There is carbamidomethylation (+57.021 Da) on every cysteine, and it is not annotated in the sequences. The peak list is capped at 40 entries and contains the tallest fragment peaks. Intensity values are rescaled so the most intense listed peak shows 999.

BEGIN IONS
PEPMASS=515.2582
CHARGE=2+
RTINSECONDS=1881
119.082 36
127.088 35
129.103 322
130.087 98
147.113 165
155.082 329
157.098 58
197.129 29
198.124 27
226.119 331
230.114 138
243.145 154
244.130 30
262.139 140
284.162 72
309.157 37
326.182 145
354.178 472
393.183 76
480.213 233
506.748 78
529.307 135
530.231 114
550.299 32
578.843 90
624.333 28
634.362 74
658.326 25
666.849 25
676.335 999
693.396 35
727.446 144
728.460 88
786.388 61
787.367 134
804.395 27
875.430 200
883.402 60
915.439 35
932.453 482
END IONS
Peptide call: PGAQPVSMDK
Probability correct: 0.99
Molecular formula: C43H72N12O15S
Calculated mass: 1028.4961 Da
Error: +5.6 ppm
Explained intensity: 81%
Organism: Homo sapiens
Observed mass: 1028.502 Da
Ions assigned:
ion	m/z
y1	147.113
y2	262.139
y3	393.183
y4	480.213
y6	676.335
y7	804.395
y8	875.430
y9	932.453
b2	155.082
b3	226.119
b4	354.178
b6	550.299
b9	883.402
y1-H2O	129.103
y1-NH3	130.087
y2-H2O	244.130
y6-H2O	658.326
y7-H2O	786.388
y7-NH3	787.367
a2	127.088
a3	198.124
a4	326.182
precursor-NH3++	506.748
int. PV	197.129
int. PVS	284.162
int. PVSMD	530.231

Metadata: The sample was prepared from Homo sapiens. MS2 fragmentation method: HCD.